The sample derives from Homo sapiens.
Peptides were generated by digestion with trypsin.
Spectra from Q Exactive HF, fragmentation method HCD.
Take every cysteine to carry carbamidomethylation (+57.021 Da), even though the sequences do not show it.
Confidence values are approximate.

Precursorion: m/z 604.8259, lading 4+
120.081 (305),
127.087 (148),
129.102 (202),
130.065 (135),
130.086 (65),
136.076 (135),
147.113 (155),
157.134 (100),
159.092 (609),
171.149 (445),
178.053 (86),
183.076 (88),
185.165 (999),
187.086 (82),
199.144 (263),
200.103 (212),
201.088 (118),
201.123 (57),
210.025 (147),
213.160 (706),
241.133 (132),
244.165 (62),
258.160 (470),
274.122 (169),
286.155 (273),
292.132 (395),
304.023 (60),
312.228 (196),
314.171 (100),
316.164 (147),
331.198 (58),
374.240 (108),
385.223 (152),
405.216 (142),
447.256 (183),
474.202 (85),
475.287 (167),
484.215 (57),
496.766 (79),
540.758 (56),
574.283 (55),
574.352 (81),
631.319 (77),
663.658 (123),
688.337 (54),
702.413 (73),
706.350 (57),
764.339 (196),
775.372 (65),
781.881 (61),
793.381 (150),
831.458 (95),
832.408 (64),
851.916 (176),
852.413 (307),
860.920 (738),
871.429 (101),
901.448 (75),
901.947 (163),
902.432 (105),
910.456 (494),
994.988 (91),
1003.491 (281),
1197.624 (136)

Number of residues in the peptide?
Residues: 23.

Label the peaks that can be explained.
147.113 y1, 374.240 y4, 475.287 y5, 574.352 y6, 702.413 y7, 831.458 y8, 1197.624 y12, 781.881 y15^2, 832.408 y16^2, 860.920 y17^2, 574.283 y17^3, 910.456 y18^2, 1003.491 y19^2, 213.160 b2, 312.228 b3, 129.102 y1-18, 130.086 y1-17, 851.916 y17-18^2, 852.413 y17-17^2, 901.448 y18-18^2, 901.947 y18-17^2, 994.988 y19-17^2, 185.165 a2, 171.149 int(VV-28), 183.076 int(AE-18), 199.144 int(VV), 201.088 int(AE), 201.123 int(VT), 258.160 int(VW-28), 286.155 int(VW), 385.223 int(VVW), 159.092 W immonium

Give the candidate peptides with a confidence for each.
IVVVWVGTNNHGHTAEQVTGGIK, 0.99

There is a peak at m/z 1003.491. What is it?
The peak at m/z 1003.491 is y19^2: the last 19 residues (WVGTNNHGHTAEQVTGGIK), charge 2+.

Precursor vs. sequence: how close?
The theoretical m/z is 604.8237, which gives an error of +3.6 ppm.